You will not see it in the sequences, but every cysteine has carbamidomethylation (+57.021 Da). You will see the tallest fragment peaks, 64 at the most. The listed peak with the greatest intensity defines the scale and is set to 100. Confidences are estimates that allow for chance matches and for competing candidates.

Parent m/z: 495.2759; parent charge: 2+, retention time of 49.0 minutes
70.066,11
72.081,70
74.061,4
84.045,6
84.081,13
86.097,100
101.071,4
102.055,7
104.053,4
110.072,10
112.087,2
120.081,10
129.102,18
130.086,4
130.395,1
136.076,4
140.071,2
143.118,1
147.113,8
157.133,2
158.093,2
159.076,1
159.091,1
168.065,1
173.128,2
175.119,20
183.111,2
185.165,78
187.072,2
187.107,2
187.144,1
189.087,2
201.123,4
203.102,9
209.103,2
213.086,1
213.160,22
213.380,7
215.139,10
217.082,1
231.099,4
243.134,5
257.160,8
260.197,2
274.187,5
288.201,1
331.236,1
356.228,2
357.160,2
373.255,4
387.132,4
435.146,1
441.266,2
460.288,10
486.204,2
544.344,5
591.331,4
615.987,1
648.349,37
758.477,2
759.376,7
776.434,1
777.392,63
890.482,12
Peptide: VLEGMSVVR
Chance of being right: 99%
Precursor mass error: -0.3 ppm
Matched intensity: 76%
Backbone bonds with an ion: 8 of 8
Protein: Peptidyl-prolyl cis-trans isomerase (DPMN_109591, A0A9D4QN57)
Taxon: Dreissena polymorpha
Neutral mass: 988.537 Da
Stretches of unproven order: none
Fragment assignments: [(86.097, "immonium L/I"), (185.165, "a2"), (72.081, "immonium V"), (777.392, "y7"), (648.349, "y6"), (213.160, "b2"), (175.119, "y1"), (890.482, "y8"), (460.288, "y4"), (215.139, "LE-CO internal"), (257.160, "y2-NH3"), (759.376, "y7-H2O"), (102.055, "immonium E"), (84.045, "immonium E-H2O"), (274.187, "y2"), (243.134, "LE internal"), (104.053, "immonium M"), (373.255, "y3"), (591.331, "y5"), (158.093, "y1-NH3"), (187.107, "SV internal"), (356.228, "y3-NH3"), (112.087, "immonium R-NH3"), (187.072, "EG internal"), (159.076, "EG-CO internal")]

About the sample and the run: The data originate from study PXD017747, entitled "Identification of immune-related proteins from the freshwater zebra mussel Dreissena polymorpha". Biological source: Dreissena polymorpha. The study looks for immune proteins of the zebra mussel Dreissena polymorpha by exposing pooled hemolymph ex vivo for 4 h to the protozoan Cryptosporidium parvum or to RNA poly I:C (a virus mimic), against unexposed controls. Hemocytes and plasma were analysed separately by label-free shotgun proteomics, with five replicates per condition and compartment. Cleavage enzyme: trypsin. Instrument of acquisition: Q Exactive HF.